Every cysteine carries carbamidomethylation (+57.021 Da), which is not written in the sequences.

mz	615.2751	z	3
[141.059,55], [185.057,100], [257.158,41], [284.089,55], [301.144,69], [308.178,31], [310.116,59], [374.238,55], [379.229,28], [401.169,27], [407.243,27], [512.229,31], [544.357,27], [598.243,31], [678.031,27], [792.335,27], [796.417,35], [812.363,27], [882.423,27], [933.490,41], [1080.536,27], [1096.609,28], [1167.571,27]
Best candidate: DDCGTQAYHDHGIVQK
ID confidence: 0.90
Other contenders: none found
Chemical formula: C76H114N24O28S | Calculated monoisotopic mass: 1842.7955 Da | Precursor mass error: +4.3 ppm | Intensity explained: 22% | Protein match: Delta-aminolevulinic acid dehydratase (hemB, P30950) | Residues: 86-101 | Taxon: Bacillus subtilis | Measured neutral mass: 1842.803 Da
Ion assignments: y3 +VQK = 374.238; y7 = 796.417; y8 +H = 933.490; y10 +AY = 1167.571; y2-18 = 257.158

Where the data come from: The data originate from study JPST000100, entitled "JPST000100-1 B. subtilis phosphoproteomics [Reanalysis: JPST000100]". The sample was prepared from Bacillus subtilis. Sample conditions: extract: phosphopeptide enrichment. The proteins were cleaved with trypsin. Data were collected on TripleTOF 5600.